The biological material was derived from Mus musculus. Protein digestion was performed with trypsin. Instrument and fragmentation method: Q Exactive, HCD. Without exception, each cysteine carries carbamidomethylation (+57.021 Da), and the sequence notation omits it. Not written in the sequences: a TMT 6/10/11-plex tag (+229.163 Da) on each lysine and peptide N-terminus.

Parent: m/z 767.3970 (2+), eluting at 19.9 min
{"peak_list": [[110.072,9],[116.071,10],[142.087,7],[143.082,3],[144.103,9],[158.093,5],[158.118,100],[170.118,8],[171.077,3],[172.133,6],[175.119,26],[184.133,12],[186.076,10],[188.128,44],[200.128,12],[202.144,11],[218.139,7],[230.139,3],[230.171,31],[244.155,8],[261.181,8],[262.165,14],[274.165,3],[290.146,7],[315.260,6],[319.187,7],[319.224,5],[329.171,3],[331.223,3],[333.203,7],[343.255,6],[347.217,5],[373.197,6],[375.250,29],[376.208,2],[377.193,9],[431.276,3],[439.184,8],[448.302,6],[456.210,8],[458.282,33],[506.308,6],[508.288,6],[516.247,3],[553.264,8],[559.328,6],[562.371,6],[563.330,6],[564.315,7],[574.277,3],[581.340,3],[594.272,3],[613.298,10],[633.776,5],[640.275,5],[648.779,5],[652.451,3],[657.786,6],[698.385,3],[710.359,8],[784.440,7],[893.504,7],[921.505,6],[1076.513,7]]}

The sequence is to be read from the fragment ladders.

The uncharged mass of the precursor at m/z 767.3970 (2+) is 1532.779 Da.

y ions: C-terminus first, starting mass water plus a proton (19.018):
y1 175.119: +156.101 = R
y2 290.146: +115.027 = D
y4 516.247: +226.101 = perhaps E + P (order unknown)
y5 613.298: +97.051 = P
y? 1076.513: +463.215 = a gap that this step does not resolve
Spacing between the final y ion and MH+: 457.27 = perhaps D + L/I, or E + V, or M + P, after taking off the terminal +229.16 (order unknown)

Start at 1.007 (a proton) and follow the b series from the N-terminus:
b1 343.255: +342.248 = L/I with the terminal +229.16
b2 458.282: +115.027 = perhaps D
b3 559.328: +101.046 = T
b5 784.440: +225.112 = perhaps P + Q (order unknown)
b6 921.505: +137.065 = H

The steps fix L{115.027}T{225.112}HP{226.101}DR, where a mass stands for residues that they leave open. Each L may be isoleucine.

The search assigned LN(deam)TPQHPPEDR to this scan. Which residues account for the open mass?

115.027 = N(deam) (calculated 115.027)
225.112 = PQ (calculated 225.111)
226.101 = PE (calculated 226.095)
Peptide mass: 1532.779 Da (calculated).

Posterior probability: 99%
Peaks accounted for: 175.119 = y1+, 290.146 = y2+, 516.247 = y4+, 613.298 = y5+, 1076.513 = y9+, 343.255 = b1+, 458.282 = b2+, 559.328 = b3+, 784.440 = b5+, 921.505 = b6+, 158.093 = y1-NH3+, 315.260 = a1+, 893.504 = a6+, 439.184 = int. PPED, 110.072 = imm. H, 230.171 = whole tag